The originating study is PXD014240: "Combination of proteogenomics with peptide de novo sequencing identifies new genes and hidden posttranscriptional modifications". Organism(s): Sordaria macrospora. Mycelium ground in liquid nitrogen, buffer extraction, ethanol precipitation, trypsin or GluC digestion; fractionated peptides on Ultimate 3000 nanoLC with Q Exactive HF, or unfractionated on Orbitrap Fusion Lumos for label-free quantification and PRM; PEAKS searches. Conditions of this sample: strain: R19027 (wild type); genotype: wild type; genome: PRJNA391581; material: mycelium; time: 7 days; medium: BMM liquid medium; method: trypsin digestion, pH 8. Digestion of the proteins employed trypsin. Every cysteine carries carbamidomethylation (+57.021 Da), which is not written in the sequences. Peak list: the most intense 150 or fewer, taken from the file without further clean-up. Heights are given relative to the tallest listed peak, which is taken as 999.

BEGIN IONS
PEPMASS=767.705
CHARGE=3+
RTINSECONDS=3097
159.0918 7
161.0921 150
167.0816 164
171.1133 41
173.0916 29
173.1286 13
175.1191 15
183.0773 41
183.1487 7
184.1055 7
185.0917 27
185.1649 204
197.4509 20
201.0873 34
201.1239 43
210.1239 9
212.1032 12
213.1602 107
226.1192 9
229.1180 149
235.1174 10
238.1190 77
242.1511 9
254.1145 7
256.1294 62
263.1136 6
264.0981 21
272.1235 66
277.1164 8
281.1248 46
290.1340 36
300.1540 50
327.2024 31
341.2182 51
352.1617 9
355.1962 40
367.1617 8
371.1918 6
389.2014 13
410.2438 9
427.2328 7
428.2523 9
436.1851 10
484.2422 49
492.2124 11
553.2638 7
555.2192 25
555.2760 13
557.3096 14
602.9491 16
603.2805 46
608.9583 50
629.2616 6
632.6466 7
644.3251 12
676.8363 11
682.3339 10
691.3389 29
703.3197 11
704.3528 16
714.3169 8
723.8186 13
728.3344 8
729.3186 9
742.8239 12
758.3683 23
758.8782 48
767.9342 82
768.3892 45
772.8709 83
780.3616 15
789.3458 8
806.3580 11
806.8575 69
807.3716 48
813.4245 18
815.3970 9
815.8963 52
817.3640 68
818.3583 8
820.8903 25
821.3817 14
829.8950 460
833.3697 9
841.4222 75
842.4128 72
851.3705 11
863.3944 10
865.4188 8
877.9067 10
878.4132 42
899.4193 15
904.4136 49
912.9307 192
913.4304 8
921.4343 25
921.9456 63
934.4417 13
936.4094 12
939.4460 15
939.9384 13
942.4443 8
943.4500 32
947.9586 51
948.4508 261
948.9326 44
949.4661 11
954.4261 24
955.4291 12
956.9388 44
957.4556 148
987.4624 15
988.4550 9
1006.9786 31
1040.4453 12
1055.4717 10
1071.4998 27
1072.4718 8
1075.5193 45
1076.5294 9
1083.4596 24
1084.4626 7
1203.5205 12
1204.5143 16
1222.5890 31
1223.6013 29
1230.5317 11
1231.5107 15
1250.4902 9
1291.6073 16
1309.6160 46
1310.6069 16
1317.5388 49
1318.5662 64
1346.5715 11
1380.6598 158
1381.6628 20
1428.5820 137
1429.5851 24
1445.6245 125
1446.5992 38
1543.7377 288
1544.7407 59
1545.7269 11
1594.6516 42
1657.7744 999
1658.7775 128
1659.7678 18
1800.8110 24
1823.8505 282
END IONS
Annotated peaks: 161.0921 y2, 290.1340 y3, 389.2014 y4, 644.3251 y7, 758.3683 y8, 921.4343 y9, 213.1602 b2, 341.2182 b3, 428.2523 b4, 704.3528 b6, 841.4222 b7, 1075.5193 b9, 1222.5890 b10, 1309.6160 b11, 1380.6598 b12, 1543.7377 b13, 1657.7744 b14, 877.9067 b15²⁺, 956.9388 b17²⁺, 272.1235 y3-H2O, 371.1918 y4-H2O, 904.4136 y9-NH3, 410.2438 b4-H2O, 557.3096 b5-H2O, 603.2805 b10-NH3²⁺, 1291.6073 b11-H2O, 682.3339 b12-NH3²⁺, 820.8903 b14-NH3²⁺, 1823.8505 b16-H2O, 912.9307 b16-NH3²⁺, 947.9586 b17-H2O²⁺, 948.4508 b17-NH3²⁺, 185.1649 a2, 813.4245 a7, 167.0816 internal-PS-H2O, 171.1133 internal-AV, 173.0916 internal-EA-CO, 183.0773 internal-EA-H2O, 185.0917 internal-PS, 201.0873 internal-EA, 201.1239 internal-VE-CO, 212.1032 internal-NP, 229.1180 internal-VE, 235.1174 internal-HP, 238.1190 internal-PSA-H2O, 242.1511 internal-IQ, 256.1294 internal-PSA, 277.1164 internal-FE, 300.1540 internal-AVE, 355.1962 internal-PSAV, 436.1851 internal-SAYN, 484.2422 internal-PSAVE, 492.2124 internal-QSFE, 555.2760 internal-PSAVEA, 703.3197 internal-PHFSAY, 913.4304 b16-NH3²⁺ M+1, 1076.5294 b9 M+1, 1223.6013 b10 M+1, 1381.6628 b12 M+1, 1544.7407 b13 M+1, 1658.7775 b14 M+1, 1659.7678 b14 M+2
Top hit: VIQSFEHPHFSAYNPSAVEAA
Probability correct: 99%
Other possibilities: none
Modifications: none; Molecular formula: C105H149N27O32; Calculated monoisotopic mass: 2300.0862 Da; Explained intensity: 62%; Bond coverage: 15 of 20; From protein: Valine--tRNA ligase, mitochondrial (SMACR_05409, A0A8S8ZMW2); Protein's organism: Sordaria macrospora